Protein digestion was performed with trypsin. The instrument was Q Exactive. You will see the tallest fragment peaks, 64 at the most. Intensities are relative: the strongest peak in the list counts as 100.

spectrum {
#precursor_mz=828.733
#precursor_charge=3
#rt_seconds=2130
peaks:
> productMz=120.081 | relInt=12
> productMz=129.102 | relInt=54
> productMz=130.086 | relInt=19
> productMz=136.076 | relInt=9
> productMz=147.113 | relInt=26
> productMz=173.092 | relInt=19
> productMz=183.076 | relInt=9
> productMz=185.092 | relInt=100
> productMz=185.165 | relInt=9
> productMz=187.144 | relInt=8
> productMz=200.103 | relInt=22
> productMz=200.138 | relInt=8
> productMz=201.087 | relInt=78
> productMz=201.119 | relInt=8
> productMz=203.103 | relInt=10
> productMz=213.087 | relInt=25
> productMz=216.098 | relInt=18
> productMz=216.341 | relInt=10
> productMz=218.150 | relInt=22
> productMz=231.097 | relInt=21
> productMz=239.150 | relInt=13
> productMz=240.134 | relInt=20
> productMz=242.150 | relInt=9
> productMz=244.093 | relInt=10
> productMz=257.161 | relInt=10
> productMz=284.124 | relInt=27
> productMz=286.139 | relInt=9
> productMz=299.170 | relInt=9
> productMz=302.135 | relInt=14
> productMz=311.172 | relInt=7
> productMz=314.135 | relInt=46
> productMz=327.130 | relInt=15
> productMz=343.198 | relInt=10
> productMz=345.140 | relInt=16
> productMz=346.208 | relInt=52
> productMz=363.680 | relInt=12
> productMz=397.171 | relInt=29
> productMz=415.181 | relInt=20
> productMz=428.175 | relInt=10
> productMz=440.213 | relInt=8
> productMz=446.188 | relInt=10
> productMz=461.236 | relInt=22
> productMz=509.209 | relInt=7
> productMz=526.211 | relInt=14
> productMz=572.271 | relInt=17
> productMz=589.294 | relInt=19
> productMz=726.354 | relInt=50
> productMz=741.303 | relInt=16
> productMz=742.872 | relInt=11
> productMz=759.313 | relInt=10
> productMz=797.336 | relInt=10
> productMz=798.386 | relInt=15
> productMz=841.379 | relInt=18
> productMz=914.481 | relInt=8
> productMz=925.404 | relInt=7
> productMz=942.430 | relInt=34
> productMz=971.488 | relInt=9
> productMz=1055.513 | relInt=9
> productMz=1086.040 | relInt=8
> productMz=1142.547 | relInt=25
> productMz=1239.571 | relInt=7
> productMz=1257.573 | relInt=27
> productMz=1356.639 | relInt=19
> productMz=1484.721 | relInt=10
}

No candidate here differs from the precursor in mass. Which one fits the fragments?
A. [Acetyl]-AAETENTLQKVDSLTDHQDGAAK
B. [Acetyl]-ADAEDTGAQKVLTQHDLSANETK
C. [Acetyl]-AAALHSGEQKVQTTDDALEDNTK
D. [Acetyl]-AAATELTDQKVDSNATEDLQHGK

Candidate A. The b and y ion matches total 20 for A, 2 for B, 2 for C and 2 for D.

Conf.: 99%
Identified fragments: y1-18 (129.102), y1-17 (130.086), y1 (147.113), AE-28 internal (173.092), AE-18 internal (183.076), b2 (185.092), GAA internal (200.103), y2-18 (200.138), AE internal (201.087), ET-28 internal (203.103), ET-18 internal (213.087), NT internal (216.098), y2 (218.150), ET internal (231.097), LQ internal (242.150), EN internal (244.093), QK internal (257.161), AET-18 internal (284.124), a3 (286.139), AET internal (302.135), b3 (314.135), TEN-18 internal (327.130), TLQ internal (343.198), TEN internal (345.140), y4 (346.208), y7^2 (363.680), b4-18 (397.171), b4 (415.181), TENT internal (446.188), y5 (461.236), b5-18 (526.211), y6-17 (572.271), y6 (589.294), y7 (726.354), b7-18 (741.303), y14^2 (742.872), b7 (759.313), y15-17^2 (798.386), y8 (841.379), y9-17 (925.404), y9 (942.430), y10 (1055.513), y20^2 (1086.040), y11 (1142.547), y12-18 (1239.571), y12 (1257.573), y13 (1356.639), y14 (1484.721)